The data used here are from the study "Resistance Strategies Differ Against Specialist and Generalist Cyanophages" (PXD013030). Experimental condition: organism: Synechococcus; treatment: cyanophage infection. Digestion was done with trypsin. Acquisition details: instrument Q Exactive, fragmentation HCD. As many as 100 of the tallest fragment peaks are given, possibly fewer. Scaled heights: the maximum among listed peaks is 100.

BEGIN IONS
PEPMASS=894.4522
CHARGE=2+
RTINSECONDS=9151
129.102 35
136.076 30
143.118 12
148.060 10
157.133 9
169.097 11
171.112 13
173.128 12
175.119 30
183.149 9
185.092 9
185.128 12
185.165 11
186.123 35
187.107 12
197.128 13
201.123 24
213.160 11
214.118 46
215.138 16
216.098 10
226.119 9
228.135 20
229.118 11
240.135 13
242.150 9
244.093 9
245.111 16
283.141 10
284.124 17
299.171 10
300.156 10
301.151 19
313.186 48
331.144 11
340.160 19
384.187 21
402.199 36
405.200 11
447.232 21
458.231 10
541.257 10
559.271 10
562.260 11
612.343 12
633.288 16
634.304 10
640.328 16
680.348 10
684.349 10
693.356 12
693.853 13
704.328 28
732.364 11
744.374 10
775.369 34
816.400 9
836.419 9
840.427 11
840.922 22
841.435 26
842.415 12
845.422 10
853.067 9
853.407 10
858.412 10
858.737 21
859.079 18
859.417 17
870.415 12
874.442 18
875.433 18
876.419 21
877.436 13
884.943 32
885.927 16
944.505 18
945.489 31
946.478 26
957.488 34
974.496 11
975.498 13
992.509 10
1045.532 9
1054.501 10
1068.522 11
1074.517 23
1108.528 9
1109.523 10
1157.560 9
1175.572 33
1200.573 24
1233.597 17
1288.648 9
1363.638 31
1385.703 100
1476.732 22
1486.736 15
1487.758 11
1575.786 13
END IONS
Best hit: [+42.0106]-MKTPLTEAVAAADSQGR (prob. 65%); else MK[+42.0106]TPLTEAVAAADSQGR (prob. 35%)
Positional isomers that this scan does not fully resolve.
Ion assignments under the best match:
m/z 175.119: y1
m/z 447.232: y4
m/z 562.260: y5
m/z 633.288: y6
m/z 704.328: y7
m/z 775.369: y8
m/z 874.442: y9
m/z 945.489: y10
m/z 1074.517: y11
m/z 1175.572: y12
m/z 1288.648: y13
m/z 1385.703: y14
m/z 693.356: y14^2+
m/z 1486.736: y15
m/z 1157.560: y12-H2O
m/z 684.349: y14-H2O^2+
m/z 885.927: parent-NH3^2+
m/z 214.118: internal AAA
m/z 242.150: internal AVA
m/z 300.156: internal EAV
m/z 313.186: internal AVAA
m/z 693.853: y14^2+ isotope